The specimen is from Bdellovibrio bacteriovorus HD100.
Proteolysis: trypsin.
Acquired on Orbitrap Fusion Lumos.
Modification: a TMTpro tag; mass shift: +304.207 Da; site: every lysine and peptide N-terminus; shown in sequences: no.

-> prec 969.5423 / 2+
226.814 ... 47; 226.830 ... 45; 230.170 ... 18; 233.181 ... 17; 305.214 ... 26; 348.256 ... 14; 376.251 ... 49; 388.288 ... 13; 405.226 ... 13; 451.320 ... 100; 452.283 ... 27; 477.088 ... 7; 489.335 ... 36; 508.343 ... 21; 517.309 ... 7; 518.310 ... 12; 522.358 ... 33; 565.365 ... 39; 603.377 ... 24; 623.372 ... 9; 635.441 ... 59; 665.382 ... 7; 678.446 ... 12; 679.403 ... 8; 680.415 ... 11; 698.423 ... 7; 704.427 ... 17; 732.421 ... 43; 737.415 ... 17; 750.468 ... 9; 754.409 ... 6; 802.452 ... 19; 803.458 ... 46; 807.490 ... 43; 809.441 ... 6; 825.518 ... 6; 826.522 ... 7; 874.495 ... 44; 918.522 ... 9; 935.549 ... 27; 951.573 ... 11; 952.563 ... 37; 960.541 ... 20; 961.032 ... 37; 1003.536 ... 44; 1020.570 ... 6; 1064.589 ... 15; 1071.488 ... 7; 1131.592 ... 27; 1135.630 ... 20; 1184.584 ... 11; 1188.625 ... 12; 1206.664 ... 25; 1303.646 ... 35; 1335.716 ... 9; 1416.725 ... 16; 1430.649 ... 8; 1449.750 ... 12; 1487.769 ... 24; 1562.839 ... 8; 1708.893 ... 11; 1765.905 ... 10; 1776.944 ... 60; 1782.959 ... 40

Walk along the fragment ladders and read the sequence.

A neutral mass of 1937.070 Da follows from the precursor at m/z 969.5423 with charge 2+.

Take water plus a proton (19.018) as the start and read the y series from the C-terminus:
y1 451.320: +432.302 = K(+304.21)
y2 522.358: +71.038 = A
y3 635.441: +113.083 = L/I
y4 750.468: +115.027 = D
y5 807.490: +57.022 = G
y6 935.549: +128.059 = Q
y7 1064.589: +129.040 = E
y8 1135.630: +71.041 = A
y9 1206.664: +71.034 = A
y10 1335.716: +129.052 = E
y11 1449.750: +114.034 = N
y12 1562.839: +113.089 = L/I
Last y ion to whole peptide (MH+): 375.24 = A with the terminal +304.21

The b ions, taken from the N-terminus, build up from a proton (1.007):
b1 376.251: +375.244 = A with the terminal +304.21
b2 489.335: +113.084 = L/I
b3 603.377: +114.042 = N
b4 732.421: +129.044 = E
b5 803.458: +71.037 = A
b6 874.495: +71.037 = A
b7 1003.536: +129.041 = E
b8 1131.592: +128.056 = Q
b9 1188.625: +57.033 = G
b10 1303.646: +115.021 = D
b11 1416.725: +113.079 = L/I
b12 1487.769: +71.044 = A
Beyond the last b ion, up to the whole peptide (MH+, less water): 432.30 = K(+304.21)

The peptide in the match is ALNEAAEQGDLAK, at 1937.072 Da by calculation. Telling L from I takes more than these masses.

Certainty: almost certain, 99%
Annotation:
mz,ion
451.320,y1
522.358,y2
635.441,y3
750.468,y4
807.490,y5
935.549,y6
1064.589,y7
1135.630,y8
1206.664,y9
1335.716,y10
1449.750,y11
1562.839,y12
376.251,b1
489.335,b2
603.377,b3
732.421,b4
803.458,b5
874.495,b6
1003.536,b7
1131.592,b8
1188.625,b9
1303.646,b10
1416.725,b11
1487.769,b12
918.522,y6-NH3
348.256,a1
704.427,a4
960.541,prec-H2O^2
961.032,prec-NH3^2
305.214,tag ion